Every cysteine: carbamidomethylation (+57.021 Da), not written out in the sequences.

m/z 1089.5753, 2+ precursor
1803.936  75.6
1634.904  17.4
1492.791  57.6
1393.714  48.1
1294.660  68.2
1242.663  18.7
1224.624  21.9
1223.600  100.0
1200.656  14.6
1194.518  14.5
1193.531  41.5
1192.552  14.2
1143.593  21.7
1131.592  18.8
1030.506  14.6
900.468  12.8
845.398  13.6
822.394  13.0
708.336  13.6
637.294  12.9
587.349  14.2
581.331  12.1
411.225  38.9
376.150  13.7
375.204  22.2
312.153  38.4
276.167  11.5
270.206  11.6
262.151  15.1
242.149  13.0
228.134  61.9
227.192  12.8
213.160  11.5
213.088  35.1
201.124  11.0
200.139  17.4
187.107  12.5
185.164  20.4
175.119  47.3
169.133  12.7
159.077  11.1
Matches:
  QVFPDVVVAPYLMLGATDSR, probability 0.90
PTMs: none
Formula: C99H156N24O29S
Bonds covered: 8 of 19
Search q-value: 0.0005
Species: Myxococcus xanthus
Observed mass: 2177.136 Da
Order not fixed by the main ion series: Q1-V2, P4-V6, P10-D18
Peak assignments: {"y1": 175.119, "a2": 200.139, "int. PD": 213.088, "b2": 228.134, "int. LGA": 242.149, "y2": 262.151, "int. PDV": 312.153, "b3": 375.204, "int. PDVV": 411.225, "int. PDVVVA": 581.331, "y11": 1223.600, "y12": 1294.660, "y13": 1393.714, "y14": 1492.791, "y17": 1803.936}

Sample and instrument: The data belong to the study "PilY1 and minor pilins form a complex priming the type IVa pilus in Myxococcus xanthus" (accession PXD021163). Source organism: Myxococcus xanthus DK 1622. Sample conditions: strain: DK1622 derivative. The digesting enzyme was trypsin. Note that the instrument was Q Exactive.